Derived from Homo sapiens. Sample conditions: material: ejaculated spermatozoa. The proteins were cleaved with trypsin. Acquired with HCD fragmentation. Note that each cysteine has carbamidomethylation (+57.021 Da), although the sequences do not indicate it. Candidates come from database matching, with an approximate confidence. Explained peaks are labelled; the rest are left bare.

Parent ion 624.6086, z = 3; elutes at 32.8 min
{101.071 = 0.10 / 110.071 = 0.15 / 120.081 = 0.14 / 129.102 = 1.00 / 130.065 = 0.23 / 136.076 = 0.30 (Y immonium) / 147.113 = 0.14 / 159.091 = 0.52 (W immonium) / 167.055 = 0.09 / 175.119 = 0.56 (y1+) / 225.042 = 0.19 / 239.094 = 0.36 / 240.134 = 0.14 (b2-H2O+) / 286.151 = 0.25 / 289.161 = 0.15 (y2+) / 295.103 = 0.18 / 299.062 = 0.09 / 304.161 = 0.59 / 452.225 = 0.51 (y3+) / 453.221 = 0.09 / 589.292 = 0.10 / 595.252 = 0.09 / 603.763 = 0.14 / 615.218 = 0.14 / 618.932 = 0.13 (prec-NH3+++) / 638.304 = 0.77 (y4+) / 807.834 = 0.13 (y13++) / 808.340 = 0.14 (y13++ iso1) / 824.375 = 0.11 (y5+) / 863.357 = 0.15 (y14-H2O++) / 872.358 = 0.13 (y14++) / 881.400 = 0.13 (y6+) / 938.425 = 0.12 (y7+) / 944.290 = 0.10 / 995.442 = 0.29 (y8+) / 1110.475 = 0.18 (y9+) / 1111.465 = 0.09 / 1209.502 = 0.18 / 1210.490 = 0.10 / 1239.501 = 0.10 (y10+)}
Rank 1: KQ[+0.9840]CSKEDGGGWWYNR
Confidence in the match: 0.99
Modifications: deamidation on Q2; Formula: C81H114N24O26S; Theoretical neutral mass: 1870.8057 Da; Error: -0.9 ppm; Explained intensity: 50%; Cleavages seen: 12 of 14; From protein: Fibrinogen beta chain (FGB, P02675); Position in protein: 422-436; Precursor neutral mass: 1870.804 Da; Order not fixed by the main ion series: C3-K5